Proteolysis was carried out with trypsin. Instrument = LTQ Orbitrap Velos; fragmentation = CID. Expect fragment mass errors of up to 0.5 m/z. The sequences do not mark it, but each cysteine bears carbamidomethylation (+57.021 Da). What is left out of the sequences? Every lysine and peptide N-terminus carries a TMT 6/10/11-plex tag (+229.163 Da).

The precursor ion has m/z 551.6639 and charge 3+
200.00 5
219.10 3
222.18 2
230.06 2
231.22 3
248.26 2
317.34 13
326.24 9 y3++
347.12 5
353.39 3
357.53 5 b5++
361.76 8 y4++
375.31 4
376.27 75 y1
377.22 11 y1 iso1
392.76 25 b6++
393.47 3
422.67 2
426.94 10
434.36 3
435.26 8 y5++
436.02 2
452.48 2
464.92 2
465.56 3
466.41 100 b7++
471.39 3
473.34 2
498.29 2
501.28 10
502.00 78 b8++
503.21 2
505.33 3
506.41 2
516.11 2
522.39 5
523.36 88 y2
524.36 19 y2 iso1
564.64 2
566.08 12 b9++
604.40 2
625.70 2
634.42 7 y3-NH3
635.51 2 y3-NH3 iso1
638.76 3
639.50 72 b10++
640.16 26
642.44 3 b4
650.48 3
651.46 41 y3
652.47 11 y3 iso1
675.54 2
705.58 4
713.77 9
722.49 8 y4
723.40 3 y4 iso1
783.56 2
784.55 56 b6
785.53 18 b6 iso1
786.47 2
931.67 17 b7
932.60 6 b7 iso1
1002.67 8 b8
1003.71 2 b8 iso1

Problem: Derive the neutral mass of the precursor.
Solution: Using (m/z − 1.00728) × 3, the mass is 1651.970 Da.

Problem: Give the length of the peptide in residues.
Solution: Length: 11 residues.

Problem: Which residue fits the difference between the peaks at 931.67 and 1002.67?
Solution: Here the gap is 71.00, a match for alanine (A) with its residue mass of 71.04.

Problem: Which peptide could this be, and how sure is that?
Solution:
1. AILDAAFAQFK (prob. 99%)